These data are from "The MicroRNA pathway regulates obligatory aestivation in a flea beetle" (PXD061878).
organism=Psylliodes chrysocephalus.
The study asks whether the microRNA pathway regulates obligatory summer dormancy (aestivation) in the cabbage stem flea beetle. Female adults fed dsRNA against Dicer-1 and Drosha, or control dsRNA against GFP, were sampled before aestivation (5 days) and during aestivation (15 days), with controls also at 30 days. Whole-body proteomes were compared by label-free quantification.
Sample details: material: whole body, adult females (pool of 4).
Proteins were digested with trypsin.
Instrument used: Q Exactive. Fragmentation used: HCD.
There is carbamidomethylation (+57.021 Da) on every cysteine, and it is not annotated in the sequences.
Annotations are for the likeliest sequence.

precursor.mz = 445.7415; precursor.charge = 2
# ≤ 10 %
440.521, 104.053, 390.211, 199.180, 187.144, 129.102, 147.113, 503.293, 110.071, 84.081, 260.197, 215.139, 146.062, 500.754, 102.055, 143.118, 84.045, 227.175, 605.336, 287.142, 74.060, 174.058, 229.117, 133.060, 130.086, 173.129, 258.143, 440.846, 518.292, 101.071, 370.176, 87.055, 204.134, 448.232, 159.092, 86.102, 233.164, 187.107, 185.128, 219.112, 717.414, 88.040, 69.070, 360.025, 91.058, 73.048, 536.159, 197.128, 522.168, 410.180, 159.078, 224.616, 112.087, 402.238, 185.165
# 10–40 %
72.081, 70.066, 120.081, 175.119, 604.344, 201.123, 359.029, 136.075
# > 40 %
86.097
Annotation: {"y1 +R": 175.119, "y3 +SQ": 390.211, "y4 +L": 503.293, "y5 +T": 604.344, "b1 +[Acetyl]-M": 174.058, "b2 +I": 287.142, "b3-H2O": 370.176, "a1": 146.062, "T immonium": 74.060, "Q-NH3 immonium": 84.045, "L/I immonium": 86.097, "Q immonium": 101.071, "M immonium": 104.053, "R-NH3 immonium": 112.087}
Candidate: [Acetyl]-MITLSQR
Probability correct: 99%
Formula: C37H67N11O12S
Calculated monoisotopic mass: 889.4691 Da
Error: -0.8 ppm
Backbone bonds with an ion: 5 of 6
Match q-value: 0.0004
Species: Psylliodes chrysocephalus
Observed mass: 889.468 Da
Residues whose order the peaks leave open: S5-Q6